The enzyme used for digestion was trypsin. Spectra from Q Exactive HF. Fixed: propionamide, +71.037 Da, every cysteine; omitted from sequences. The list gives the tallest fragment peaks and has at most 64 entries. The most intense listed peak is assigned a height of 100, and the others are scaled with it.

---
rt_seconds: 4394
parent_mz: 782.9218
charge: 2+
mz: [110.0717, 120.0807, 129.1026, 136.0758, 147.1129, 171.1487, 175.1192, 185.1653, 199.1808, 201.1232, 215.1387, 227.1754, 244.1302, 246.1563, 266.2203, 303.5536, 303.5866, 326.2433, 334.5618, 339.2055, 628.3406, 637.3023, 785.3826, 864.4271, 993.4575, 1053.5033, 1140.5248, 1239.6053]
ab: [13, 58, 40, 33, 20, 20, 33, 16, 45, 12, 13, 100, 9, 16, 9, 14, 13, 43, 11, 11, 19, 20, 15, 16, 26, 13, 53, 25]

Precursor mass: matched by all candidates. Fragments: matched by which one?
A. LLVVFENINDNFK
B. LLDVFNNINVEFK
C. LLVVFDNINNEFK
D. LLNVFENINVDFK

The answer is A. In terms of matched b and y ions, the counts are 8 for A, 2 for B, 6 for C and 2 for D.

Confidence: 99%
Marked peaks: immonium F 120.08, y1-H2O 129.10, y1 147.11, a2 199.18, b2 227.18, b3 326.24, y5 637.30, y7 864.43, y8 993.46, y9 1140.52, y10 1239.61